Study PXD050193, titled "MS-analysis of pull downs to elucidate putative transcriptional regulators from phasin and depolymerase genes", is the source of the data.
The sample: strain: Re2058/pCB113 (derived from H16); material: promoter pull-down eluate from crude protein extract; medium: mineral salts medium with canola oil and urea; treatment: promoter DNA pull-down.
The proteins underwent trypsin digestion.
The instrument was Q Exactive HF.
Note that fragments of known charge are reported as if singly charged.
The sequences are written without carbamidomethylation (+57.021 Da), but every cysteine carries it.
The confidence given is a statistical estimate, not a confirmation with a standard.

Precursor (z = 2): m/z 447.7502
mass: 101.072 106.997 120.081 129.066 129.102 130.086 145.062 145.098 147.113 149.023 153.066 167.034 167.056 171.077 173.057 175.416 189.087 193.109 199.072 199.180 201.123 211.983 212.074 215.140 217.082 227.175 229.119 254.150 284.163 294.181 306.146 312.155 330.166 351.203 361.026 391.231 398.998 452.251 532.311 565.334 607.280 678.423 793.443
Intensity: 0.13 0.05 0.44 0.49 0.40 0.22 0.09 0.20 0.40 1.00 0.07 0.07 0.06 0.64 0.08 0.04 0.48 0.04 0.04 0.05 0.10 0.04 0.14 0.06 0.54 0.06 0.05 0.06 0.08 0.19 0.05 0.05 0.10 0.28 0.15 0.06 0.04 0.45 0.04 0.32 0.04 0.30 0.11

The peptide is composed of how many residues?
The peptide has 8 residues.

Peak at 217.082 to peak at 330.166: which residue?
A difference of 113.084 is observed; it matches leucine or isoleucine (L/I), residue mass 113.084.

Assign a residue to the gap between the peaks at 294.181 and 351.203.
The two peaks differ by 57.022; this matches glycine (G), residue mass 57.021.

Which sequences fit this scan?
{"TDLLTGFK": 0.99}

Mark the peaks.
120.081 immonium F | 129.102 y1-H2O | 130.086 y1-NH3 | 147.113 y1 | 189.087 a2 | 199.072 b2-H2O | 199.180 int. LL-CO | 201.123 int. DL-CO | 215.140 int. LT | 217.082 b2 | 227.175 int. LL | 229.119 int. DL | 294.181 y2 | 306.146 int. TGF | 312.155 b3-H2O | 330.166 b3 | 351.203 y3 | 452.251 y4 | 565.334 y5 | 678.423 y6 | 793.443 y7

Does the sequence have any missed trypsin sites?
None present.

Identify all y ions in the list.
y1, y2, y3, y4, y5, y6 and y7.

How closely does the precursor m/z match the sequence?
m/z calculated: 447.7502. Resulting error: 0.0 ppm.

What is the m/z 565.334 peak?
The peak at m/z 565.334 is assigned to y5, which represents the last 5 residues (LTGFK), charge 1+.